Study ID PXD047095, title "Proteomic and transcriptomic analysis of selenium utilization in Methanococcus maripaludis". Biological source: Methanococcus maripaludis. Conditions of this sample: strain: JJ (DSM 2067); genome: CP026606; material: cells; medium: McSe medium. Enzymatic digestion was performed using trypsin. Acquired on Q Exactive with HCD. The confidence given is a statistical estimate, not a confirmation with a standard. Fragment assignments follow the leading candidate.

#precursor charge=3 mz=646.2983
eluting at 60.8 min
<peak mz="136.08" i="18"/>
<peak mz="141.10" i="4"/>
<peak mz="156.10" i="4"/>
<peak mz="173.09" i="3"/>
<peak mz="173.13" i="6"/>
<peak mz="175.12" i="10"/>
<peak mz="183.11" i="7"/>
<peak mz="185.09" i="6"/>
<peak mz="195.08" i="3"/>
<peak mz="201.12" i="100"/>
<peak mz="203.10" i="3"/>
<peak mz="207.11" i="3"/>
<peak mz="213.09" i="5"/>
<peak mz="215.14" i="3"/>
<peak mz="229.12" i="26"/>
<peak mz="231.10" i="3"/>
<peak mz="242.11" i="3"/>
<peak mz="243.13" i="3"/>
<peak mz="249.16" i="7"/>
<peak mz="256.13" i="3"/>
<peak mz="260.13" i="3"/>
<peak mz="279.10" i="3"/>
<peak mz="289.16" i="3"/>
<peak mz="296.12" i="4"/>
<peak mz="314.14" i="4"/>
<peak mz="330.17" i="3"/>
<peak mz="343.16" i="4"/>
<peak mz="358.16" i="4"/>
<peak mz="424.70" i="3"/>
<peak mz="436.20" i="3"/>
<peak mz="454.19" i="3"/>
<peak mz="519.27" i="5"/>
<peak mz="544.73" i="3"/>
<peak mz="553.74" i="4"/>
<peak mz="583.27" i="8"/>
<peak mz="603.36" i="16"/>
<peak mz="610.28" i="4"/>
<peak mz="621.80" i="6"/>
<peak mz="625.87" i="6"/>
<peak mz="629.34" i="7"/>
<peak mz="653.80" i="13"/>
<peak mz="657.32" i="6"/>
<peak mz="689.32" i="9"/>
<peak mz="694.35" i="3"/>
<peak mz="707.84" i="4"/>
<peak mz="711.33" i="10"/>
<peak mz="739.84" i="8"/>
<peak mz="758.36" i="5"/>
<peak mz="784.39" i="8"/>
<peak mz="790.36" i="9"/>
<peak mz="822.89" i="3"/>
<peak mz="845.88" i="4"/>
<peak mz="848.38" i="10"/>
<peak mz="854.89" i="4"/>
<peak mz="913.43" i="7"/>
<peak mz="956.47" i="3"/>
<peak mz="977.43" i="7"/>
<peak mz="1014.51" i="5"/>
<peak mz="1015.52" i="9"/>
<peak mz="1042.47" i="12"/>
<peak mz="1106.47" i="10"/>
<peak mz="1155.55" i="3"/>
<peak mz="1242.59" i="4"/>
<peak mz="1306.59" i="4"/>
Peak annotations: 173.09 -> TA internal, 175.12 -> y1, 185.09 -> TT-H2O internal, 201.12 -> a2, 203.10 -> TT internal, 213.09 -> ET-H2O internal, 215.14 -> LE-CO internal, 229.12 -> b2, 231.10 -> ET internal, 242.11 -> TAS-H2O internal, 243.13 -> LE internal, 260.13 -> TAS internal, 289.16 -> y2, 330.17 -> a3, 358.16 -> b3, 424.70 -> y6^2, 436.20 -> y3, 519.27 -> y4-CH4SO, 544.73 -> y8-H2O^2, 553.74 -> y8^2, 583.27 -> y4, 610.28 -> y9^2, 621.80 -> y10-CH4SO^2, 653.80 -> y10^2, 657.32 -> y11-CH4SO^2, 689.32 -> y11^2, 707.84 -> y12-CH4SO^2, 711.33 -> y5, 739.84 -> y12^2, 758.36 -> y13-CH4SO^2, 784.39 -> y6-CH4SO, 790.36 -> y13^2, 822.89 -> y14-CH4SO^2, 845.88 -> y14-H2O^2, 848.38 -> y6, 854.89 -> y14^2, 913.43 -> y7-CH4SO, 977.43 -> y7, 1042.47 -> y8-CH4SO, 1106.47 -> y8, 1155.55 -> y9-CH4SO, 1242.59 -> y10-CH4SO, 1306.59 -> y10
Interpretation: DLETTASIEEHQFM[Oxidation]NR (high, 99%)
Modifications: oxidation on M14
Calculated monoisotopic mass: 1935.8633 Da
Precursor error: +5.1 ppm
Bond coverage: 14 of 15
Source protein: Adenylate kinase (adkA, Q6LYG0)
Measured neutral mass: 1935.873 Da
Order not shown by the fragments: D1-L2